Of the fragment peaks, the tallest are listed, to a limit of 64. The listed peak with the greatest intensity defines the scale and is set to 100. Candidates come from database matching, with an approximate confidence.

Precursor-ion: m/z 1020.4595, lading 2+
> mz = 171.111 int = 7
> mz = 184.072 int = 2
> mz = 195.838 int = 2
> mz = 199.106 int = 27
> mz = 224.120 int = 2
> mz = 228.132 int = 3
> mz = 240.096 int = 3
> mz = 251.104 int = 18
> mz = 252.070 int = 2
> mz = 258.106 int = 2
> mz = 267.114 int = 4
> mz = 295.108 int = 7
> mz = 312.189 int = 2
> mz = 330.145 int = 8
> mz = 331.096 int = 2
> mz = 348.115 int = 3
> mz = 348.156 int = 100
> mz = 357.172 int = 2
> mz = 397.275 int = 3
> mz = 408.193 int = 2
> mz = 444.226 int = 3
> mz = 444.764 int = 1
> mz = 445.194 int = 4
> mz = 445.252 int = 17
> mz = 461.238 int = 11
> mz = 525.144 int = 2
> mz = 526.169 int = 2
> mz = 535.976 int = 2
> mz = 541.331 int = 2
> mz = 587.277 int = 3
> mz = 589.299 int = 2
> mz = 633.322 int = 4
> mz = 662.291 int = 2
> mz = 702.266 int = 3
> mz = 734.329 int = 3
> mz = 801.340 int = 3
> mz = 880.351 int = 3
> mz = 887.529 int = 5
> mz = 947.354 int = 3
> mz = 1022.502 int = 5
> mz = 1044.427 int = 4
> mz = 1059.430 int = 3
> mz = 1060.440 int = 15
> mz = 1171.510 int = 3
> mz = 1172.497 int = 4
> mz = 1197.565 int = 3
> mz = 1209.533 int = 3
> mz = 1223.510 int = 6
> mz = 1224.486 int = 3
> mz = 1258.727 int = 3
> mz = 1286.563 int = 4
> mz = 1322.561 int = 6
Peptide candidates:
1) MYINPDYYYVEQLPTM, very strong, 99%
Molecular formula: C95H134N18O28S2; Calculated monoisotopic mass: 2038.9056 Da; Precursor error: -0.6 ppm; Explained intensity: 68%; Bonds covered: 9 of 15; Protein match: Neuropeptide-Like Protein (nlp-55, Q19465); Position in protein: 21-36; Organism: Caenorhabditis elegans; Measured neutral mass: 2038.904 Da; Residues whose order the peaks leave open: M1-Y2, N4-Y8, T15-M16
Fragment assignments: int. PT-CO 171.11; int. PT 199.11; int. IN 228.13; int. EQ-H2O 240.10; y2 251.10; int. EQ 258.11; a2 267.11; b2 295.11; int. LPT 312.19; y3-H2O 330.15; y3 348.16; int. VEQ 357.17; b3 408.19; y4 461.24; y5 589.30; int. PDYYYV 801.34; b7-NH3 880.35; b8 1060.44; b9 1223.51; b10 1322.56

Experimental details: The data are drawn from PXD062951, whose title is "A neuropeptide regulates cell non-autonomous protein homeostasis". The sample was prepared from Caenorhabditis elegans. Experimental condition: material: whole worms (adult hermaphrodites); time: day 2 of adulthood; medium: liquid culture with E. coli OP50; extract: methanol/water/acetic acid peptide extract, delipidated, size-excluded, C18 desalted. Sample preparation did not include digestion with a protease. The measurements were made on Q Exactive.